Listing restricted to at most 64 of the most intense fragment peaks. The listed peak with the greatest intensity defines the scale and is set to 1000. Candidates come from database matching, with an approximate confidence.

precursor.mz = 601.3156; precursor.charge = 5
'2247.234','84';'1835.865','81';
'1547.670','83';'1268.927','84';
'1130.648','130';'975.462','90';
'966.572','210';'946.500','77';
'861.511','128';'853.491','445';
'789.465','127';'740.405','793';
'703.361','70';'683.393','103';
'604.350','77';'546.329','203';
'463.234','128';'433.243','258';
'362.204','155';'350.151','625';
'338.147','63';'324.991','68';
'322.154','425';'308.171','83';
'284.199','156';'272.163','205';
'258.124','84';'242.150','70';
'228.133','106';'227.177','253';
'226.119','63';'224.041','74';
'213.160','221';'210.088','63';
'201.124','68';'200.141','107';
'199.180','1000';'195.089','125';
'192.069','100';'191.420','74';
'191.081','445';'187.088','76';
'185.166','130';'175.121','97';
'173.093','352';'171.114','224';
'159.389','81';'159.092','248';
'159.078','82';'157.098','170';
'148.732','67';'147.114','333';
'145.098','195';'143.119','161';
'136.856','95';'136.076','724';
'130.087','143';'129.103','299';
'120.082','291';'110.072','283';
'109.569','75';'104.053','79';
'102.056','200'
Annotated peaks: 102.056: immonium E; 110.072: immonium H; 129.103: y1-H2O; 130.087: y1-NH3; 136.076: immonium Y; 143.119: internal-VA-CO; 147.114: y1; 157.098: internal-GV; 159.078: internal-AS; 159.092: immonium W; 171.114: internal-VA; 173.093: y4-NH3++; 185.166: internal-VL-CO; 195.089: internal-GH; 199.180: internal-LI-CO; 200.141: internal-NI-CO; 213.160: internal-VL; 227.177: internal-LI; 228.133: internal-NI; 242.150: internal-IAG; 272.163: internal-TAV; 284.199: internal-AVL; 308.171: internal-IGH; 322.154: a2; 338.147: internal-AEH; 350.151: b2; 362.204: y4; 433.243: y5; 463.234: b3; 546.329: y6; 683.393: y7; 740.405: y8; 853.491: y9; 966.572: y10
Candidate: YWLAEHHNIEGVASSATAVLIGHIAGGTK
Reliability: strong, 90%
Elemental formula: C135H208N38O40
Monoisotopic mass: 3001.5410 Da
Mass error: +0.2 ppm
Share of listed intensity explained: 74%
Bond coverage: 10 of 28
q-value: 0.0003
Source protein: Uncharacterized protein YvbT (yvbT, O32254)
Protein positions: 47-75
Species: Bacillus subtilis
Order not fixed by the main ion series: Y1-W2, A4-V19, G26-T28

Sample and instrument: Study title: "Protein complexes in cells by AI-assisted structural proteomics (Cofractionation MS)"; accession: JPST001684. The sample material stems from Bacillus subtilis subsp. subtilis str. 168. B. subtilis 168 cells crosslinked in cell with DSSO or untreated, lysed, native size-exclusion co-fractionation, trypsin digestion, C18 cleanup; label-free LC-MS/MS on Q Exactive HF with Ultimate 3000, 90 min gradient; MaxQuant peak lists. Experimental condition: strain: 168. The protease used was trypsin.